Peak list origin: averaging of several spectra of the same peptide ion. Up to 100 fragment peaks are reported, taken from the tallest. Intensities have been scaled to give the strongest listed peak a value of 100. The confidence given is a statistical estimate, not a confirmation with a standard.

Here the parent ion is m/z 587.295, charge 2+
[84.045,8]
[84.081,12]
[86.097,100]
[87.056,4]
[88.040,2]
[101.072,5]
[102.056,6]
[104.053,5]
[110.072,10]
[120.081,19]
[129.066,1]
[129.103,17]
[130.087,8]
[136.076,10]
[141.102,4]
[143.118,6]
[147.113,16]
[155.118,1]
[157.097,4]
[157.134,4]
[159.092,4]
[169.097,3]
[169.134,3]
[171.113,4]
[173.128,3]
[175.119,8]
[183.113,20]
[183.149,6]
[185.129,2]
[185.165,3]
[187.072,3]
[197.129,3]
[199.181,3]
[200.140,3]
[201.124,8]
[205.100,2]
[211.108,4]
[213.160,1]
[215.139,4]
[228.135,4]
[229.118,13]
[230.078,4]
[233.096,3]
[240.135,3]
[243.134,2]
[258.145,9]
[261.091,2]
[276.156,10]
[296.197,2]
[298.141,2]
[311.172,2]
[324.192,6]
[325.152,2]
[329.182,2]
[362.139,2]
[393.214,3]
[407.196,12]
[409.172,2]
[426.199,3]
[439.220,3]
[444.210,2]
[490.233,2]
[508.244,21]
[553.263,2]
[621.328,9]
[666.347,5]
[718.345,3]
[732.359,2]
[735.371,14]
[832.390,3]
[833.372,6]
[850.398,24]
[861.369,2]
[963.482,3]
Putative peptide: Q(pyro)VLDNLTMEK (high, 99%)
Formula: C50H84N12O18S | Calculated monoisotopic mass: 1172.5747 Da | Share of listed intensity explained: 76% | Stretches of unproven order: Q1-V2
Explained peaks:
ion	m/z
a1	84.045
imm K-NH3	84.081
imm L/I	86.097
imm N	87.056
imm D	88.040
imm E	102.056
imm M	104.053
y1-H2O	129.103
y1-NH3	130.087
y1	147.113
a2	183.113
int(VL-CO)	185.165
int(LT-H2O)	197.129
int(NL-CO)	200.140
int(LD-CO)	201.124
int(TM-CO)	205.100
b2	211.108
int(VL)	213.160
int(LT)	215.139
int(NL)	228.135
int(LD)	229.118
int(DN)	230.078
int(TM)	233.096
y2-H2O	258.145
int(ME)	261.091
y2	276.156
a3	296.197
int(NLT-H2O)	311.172
b3	324.192
int(NLT)	329.182
int(TME)	362.139
y3	407.196
b4	439.220
int(DNLT)	444.210
y4-H2O	490.233
y4	508.244
b5	553.263
y5	621.328
b6	666.347
y6-NH3	718.345
y6	735.371
y7-H2O	832.390
y7-NH3	833.372
y7	850.398
y8	963.482

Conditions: The sample comes from Escherichia coli. The method of fragmentation was HCD.